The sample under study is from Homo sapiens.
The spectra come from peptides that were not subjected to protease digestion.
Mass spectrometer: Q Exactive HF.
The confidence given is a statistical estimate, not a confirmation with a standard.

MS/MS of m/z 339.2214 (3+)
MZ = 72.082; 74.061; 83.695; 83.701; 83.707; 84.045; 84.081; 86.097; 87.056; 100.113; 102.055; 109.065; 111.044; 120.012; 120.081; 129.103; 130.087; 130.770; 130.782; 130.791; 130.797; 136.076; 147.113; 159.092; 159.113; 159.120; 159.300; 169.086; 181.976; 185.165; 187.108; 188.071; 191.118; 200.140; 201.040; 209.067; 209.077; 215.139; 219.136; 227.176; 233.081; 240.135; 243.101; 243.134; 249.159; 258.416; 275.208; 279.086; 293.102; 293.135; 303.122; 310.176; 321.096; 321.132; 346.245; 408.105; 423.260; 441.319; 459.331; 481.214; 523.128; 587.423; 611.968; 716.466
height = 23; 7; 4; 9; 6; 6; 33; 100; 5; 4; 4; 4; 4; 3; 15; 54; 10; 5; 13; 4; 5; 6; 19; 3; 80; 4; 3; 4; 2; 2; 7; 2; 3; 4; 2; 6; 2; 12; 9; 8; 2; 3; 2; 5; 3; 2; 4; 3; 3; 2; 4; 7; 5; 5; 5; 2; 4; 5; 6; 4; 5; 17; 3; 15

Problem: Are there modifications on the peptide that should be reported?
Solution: No, there is none to report.

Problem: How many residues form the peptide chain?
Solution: Length: 9 residues.

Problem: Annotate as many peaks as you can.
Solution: 147.113: y1, 74.061: y1^2, 275.208: y2, 346.245: y3, 459.331: y4, 587.423: y5, 716.466: y6, 187.108: b2, 129.103: y1-H2O, 130.087: y1-NH3, 441.319: y4-H2O, 159.113: a2, 200.140: internal AK, 215.139: internal IE-CO, 243.134: internal IE, 72.082: imm. V, 84.045: imm. E-H2O, 84.081: imm. K-NH3, 86.097: imm. L/I, 102.055: imm. E

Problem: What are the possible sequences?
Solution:
- SVIEKLAKK: 99%

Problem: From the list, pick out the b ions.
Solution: b2.

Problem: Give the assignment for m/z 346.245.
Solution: The peak at m/z 346.245 is y3: the last 3 residues (AKK), charge 1+.